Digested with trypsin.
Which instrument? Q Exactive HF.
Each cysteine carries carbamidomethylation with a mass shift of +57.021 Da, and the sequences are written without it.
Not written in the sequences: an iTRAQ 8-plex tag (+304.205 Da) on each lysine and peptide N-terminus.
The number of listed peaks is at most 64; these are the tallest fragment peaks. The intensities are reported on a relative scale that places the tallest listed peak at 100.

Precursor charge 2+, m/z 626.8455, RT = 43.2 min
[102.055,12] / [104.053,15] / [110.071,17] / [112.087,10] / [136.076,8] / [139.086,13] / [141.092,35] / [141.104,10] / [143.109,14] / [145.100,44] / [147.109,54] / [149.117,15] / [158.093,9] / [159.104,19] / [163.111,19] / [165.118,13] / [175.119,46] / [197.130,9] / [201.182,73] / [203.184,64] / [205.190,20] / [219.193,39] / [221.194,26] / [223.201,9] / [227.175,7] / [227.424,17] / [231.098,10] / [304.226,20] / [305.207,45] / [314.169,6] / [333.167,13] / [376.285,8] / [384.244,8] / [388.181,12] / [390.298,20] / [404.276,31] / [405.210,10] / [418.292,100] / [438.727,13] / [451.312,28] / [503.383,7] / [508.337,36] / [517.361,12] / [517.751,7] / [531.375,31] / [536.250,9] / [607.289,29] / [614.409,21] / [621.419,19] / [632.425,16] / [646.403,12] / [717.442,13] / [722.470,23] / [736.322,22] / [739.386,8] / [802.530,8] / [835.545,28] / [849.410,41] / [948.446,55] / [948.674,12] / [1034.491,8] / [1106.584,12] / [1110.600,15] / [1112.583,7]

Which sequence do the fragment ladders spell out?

The precursor is at m/z 626.8455, its charge is 2+, and its neutral mass is 1251.676 Da.

y series read C-terminus first; origin at water plus a proton (19.018):
y1 175.119: +156.101 = R
y3 405.210: +230.091 = a gap that could be E + T, or M + V
y4 536.250: +131.040 = M
y5 607.289: +71.039 = A
y6 736.322: +129.033 = E
y7 849.410: +113.088 = L/I
Subtracting the last y ion from MH+: 403.27 = V with the terminal +304.21

The b ions, taken from the N-terminus, build up from a proton (1.007):
b1 404.276: +403.269 = V with the terminal +304.21
b2 517.361: +113.085 = L/I
b3 646.403: +129.042 = E
b4 717.442: +71.039 = A

The steps fix VLEAM<230.091>R, where a mass stands for residues that they leave open. Read L as L or I.

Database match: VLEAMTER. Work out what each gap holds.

230.091 = TE (calculated 230.090)
Calculated mass 1251.680 Da; observed 1251.676 Da.

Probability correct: 99%
Identified fragments: 102.055 E immonium, 104.053 M immonium, 112.087 R-NH3 immonium, 158.093 y1-NH3, 175.119 y1, 376.285 a1, 388.181 y3-NH3, 404.276 b1, 405.210 y3, 517.361 b2, 536.250 y4, 607.289 y5, 646.403 b3, 717.442 b4, 736.322 y6, 849.410 y7